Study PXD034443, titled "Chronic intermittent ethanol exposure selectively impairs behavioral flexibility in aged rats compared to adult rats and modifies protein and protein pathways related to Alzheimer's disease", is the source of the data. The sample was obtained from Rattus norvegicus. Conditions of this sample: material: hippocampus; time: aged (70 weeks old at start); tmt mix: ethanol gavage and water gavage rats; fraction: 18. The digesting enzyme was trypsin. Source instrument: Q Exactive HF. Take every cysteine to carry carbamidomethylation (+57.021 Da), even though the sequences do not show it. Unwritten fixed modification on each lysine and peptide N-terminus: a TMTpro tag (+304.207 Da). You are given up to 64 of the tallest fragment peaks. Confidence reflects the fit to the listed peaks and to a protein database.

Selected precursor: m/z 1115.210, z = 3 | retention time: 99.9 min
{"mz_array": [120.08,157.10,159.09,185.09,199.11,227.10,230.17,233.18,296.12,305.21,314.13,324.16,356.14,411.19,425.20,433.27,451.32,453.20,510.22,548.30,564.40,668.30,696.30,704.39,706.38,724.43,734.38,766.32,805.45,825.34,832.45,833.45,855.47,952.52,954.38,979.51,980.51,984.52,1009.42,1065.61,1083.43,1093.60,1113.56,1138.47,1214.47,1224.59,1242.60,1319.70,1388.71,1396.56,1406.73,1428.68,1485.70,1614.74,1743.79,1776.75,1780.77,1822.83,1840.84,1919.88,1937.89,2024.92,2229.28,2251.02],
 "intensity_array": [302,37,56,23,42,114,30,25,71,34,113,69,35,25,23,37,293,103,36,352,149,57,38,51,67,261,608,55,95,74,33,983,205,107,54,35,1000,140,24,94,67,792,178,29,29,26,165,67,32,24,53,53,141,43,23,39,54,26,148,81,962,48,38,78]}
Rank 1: GADWVFLPESPPEEGWEEEMCLK (confidence 99%)
Modified residues: only the fixed ones; Molecular formula: C139[13C]14H225N29[15N]4O46S2; Monoisotopic mass: 3342.6074 Da; Intensity explained: 92%; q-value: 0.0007; From protein: ATP-dependent 6-phosphofructokinase, platelet type (Pfkp, P47860); Protein's organism: Rattus norvegicus; Residues the ladder does not order: G1-A2, P8-E9
Fragment assignments: imm(F) 120.08, int. SP-28 157.10, imm(W) 159.09, int. SP 185.09, int. PE-28 199.11, int. PE 227.10, int. PES-18 296.12, cleaved tag 305.21, int. PES 314.13, int. PPE 324.16, int. PEE 356.14, int. PESP 411.19, b2 433.27, y1 451.32, int. PPEE 453.20, int. PPEEG 510.22, b3 548.30, y2 564.40, int. PPEEGW 696.30, a4 706.38, y3 724.43, b4 734.38, a5 805.45, b5 833.45, y4 855.47, a6 952.52, b6 980.51, y5 984.52, a7 1065.61, b7 1093.60, y6 1113.56, y7-18 1224.59, y7 1242.60, b9 1319.70, b10-18 1388.71, b10 1406.73, y8 1428.68, y9 1485.70, y10 1614.74, y11 1743.79, y12-18 1822.83, y12 1840.84, y13-18 1919.88, y13 1937.89, y14 2024.92, y16 2251.02